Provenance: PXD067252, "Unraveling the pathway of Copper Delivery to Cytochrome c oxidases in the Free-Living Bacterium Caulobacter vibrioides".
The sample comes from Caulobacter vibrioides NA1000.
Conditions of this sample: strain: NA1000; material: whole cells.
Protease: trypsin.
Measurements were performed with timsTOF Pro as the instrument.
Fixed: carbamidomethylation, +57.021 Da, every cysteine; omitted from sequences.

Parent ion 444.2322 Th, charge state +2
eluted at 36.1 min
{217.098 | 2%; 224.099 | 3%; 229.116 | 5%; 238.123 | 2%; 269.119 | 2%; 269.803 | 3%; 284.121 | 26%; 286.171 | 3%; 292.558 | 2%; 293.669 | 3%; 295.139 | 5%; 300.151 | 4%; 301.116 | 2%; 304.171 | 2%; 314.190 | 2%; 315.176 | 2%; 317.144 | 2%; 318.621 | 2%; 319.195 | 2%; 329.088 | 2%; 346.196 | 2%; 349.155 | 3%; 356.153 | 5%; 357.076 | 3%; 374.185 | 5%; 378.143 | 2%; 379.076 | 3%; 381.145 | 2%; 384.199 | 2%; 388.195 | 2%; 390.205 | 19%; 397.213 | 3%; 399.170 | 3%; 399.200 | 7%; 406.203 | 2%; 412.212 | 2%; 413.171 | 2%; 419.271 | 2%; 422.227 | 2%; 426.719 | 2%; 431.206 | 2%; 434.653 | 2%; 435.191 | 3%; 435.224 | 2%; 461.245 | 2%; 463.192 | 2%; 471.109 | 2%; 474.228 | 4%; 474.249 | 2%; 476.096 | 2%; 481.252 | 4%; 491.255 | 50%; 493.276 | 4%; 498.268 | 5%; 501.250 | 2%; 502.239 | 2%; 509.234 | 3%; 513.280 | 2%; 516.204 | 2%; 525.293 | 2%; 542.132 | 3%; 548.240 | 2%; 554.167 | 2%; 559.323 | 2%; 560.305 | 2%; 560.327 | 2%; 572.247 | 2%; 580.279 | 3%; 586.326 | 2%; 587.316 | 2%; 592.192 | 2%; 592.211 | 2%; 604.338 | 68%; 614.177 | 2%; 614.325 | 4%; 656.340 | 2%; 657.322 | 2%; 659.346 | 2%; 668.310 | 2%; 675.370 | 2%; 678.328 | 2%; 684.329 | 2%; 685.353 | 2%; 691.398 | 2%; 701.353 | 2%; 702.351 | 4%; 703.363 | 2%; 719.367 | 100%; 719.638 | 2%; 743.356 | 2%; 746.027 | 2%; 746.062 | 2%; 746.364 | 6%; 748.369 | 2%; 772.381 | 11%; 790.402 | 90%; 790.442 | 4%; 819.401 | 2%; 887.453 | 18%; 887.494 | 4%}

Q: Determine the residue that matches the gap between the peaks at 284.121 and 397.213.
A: The spacing of 113.092 matches leucine or isoleucine (L/I), whose residue mass is 113.084.

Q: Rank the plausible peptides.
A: PADLTSQR [high, 99%]

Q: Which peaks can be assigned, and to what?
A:
ion	m/z
int DL	229.116
b3	284.121
y5-H2O^2+	293.669
int TSQ	317.144
y3	390.205
b4	397.213
p-H2O^2+	435.224
y4-NH3	474.228
y4	491.255
y5-H2O	586.326
y5-NH3	587.316
y5	604.338
y6-H2O	701.353
y6-NH3	702.351
y6	719.367
y7-H2O	772.381
y7	790.402
p	887.453